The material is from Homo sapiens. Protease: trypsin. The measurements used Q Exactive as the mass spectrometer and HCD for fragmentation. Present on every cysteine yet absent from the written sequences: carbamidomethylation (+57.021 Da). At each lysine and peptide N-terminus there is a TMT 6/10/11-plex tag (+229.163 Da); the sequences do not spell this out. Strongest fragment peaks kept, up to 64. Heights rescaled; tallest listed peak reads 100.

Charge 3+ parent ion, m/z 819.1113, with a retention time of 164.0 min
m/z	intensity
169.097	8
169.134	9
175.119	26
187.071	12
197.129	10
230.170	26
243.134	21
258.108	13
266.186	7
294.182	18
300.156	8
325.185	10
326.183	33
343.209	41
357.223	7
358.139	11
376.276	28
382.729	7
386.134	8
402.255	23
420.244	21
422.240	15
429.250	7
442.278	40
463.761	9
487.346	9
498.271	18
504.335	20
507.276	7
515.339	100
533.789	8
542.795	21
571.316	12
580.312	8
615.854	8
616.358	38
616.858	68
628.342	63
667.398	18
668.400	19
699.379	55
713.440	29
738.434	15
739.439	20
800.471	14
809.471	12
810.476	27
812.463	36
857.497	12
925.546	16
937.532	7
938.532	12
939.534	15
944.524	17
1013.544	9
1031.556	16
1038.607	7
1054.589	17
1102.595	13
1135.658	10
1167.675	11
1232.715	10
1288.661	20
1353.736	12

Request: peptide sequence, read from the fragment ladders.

A precursor at m/z 819.1113 with charge 3+ means a neutral mass of 2454.312 Da.

From a start of water plus a proton (19.018), the y ions read from the C-terminal end:
y1 175.119: +156.101 = R
y3 343.209: +168.090 = a gap that fits A + P (order open)
y4 442.278: +99.069 = V
y5 571.316: +129.038 = E
y6 628.342: +57.026 = G
y7 699.379: +71.037 = A
y8 812.463: +113.084 = L/I
y9 925.546: +113.083 = L/I
y10 1054.589: +129.043 = E
y11 1167.675: +113.086 = L/I
y? 1353.736: +186.061 = a gap that fits W, or A + D, or E + G (order open)
Gap between the last y ion and the whole peptide (MH+): 1101.58 = residues not identified by this step

b-ion series, N-terminus onward, starting at 1.007 (a proton):
b2 402.255: +401.248 = a gap that fits A + T, after taking off the terminal +229.16 (order open)
b3 515.339: +113.084 = L/I
b5 713.440: +198.101 = a gap that fits P + T (order open)
b6 800.471: +87.031 = S
b7 857.497: +57.026 = G
b8 944.524: +87.027 = S
b9 1031.556: +87.032 = S
b10 1102.595: +71.039 = A
b? 1288.661: +186.066 = a gap that fits W, or A + D, or E + G (order open)

So far the sequence reads [gap 401.248]L[gap 198.101]SGSSA[gap 186.066]LELLAGEV[gap 168.090]R, with masses in place of the unread parts. L stands for leucine or isoleucine, which have the same mass.

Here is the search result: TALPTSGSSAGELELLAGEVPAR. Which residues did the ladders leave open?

[TMT6plex]-TA weighs 401.248, for the gap of 401.248.
PT weighs 198.100, for the gap of 198.101.
GE weighs 186.064, for the gap of 186.066.
PA weighs 168.090, for the gap of 168.090.
Whole peptide: calculated 2454.317 Da, measured 2454.312.

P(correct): 0.99
What each peak is: b3 at 515.339 | y6 at 628.342 | y7 at 699.379 | y3 at 343.209 | y4 at 442.278 | y8 at 812.463 | y3-NH3 at 326.183 | b5 at 713.440 | cleaved tag at 230.170 | y1 at 175.119 | b2 at 402.255 | int EL at 243.134 | b12 at 1288.661 | y10 at 1054.589 | b8 at 944.524 | b9 at 1031.556 | y9 at 925.546 | b6 at 800.471 | b10 at 1102.595 | int AGE at 258.108 | int GE at 187.071 | b7 at 857.497 | y13 at 1353.736 | y5 at 571.316 | y11 at 1167.675 | int VP at 197.129 | b9-H2O at 1013.544 | a3 at 487.346 | int VP-CO at 169.134 | int PA at 169.097 | int GEL at 300.156